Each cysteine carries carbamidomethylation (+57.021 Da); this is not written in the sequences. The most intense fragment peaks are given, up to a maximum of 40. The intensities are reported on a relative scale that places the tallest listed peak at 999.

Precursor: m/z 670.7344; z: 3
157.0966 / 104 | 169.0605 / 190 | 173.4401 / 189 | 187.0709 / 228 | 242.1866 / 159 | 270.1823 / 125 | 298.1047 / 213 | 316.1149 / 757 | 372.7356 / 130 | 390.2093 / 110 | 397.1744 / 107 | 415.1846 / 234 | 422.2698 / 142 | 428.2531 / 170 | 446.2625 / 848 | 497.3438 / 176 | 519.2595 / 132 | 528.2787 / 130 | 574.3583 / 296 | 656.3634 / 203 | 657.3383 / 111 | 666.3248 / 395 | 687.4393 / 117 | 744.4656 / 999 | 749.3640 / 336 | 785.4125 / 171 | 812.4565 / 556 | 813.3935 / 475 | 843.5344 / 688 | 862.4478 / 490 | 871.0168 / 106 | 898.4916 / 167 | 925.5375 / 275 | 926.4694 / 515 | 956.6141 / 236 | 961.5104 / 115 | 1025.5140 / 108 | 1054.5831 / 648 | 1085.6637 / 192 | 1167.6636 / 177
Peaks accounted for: 157.0966 = b(2), 169.0605 = int(GE-H2O), 187.0709 = int(GE), 242.1866 = a(3), 270.1823 = b(3), 298.1047 = int(GEE-H2O), 316.1149 = int(GEE), 372.7356 = y(7)++, 415.1846 = int(VGEE), 422.2698 = y(8)++, 428.2531 = y(4)-H2O, 446.2625 = y(4), 497.3438 = b(5), 574.3583 = y(5), 687.4393 = y(6), 744.4656 = y(7), 812.4565 = b(8), 843.5344 = y(8), 871.0168 = y(16)++, 925.5375 = b(9), 956.6141 = y(9), 1054.5831 = b(10), 1085.6637 = y(10), 1167.6636 = b(11)
Interpretation: GVIKVGEEIEIVGIKPTTK
Chance of being right: 99%
Not ruled out: -
Mods: none
Calculated monoisotopic mass: 2009.1772 Da
Error: +2.1 ppm
Bonds covered: 11 of 18
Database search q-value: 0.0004
Protein match: Elongation factor Tu (tuf, Q8R603)
Species: Fusobacterium nucleatum
Measured neutral mass: 2009.181 Da
Stretches of unproven order: G1-V2, K4-V5, G6-E8, P16-K19

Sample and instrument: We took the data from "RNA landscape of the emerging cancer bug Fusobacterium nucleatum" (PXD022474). The sample under study is from Fusobacterium nucleatum subsp. nucleatum ATCC 23726. Sample details: strain: ATCC 23726. The enzyme used for digestion was trypsin. The instrument in this experiment was Orbitrap Fusion; ions were fragmented by HCD.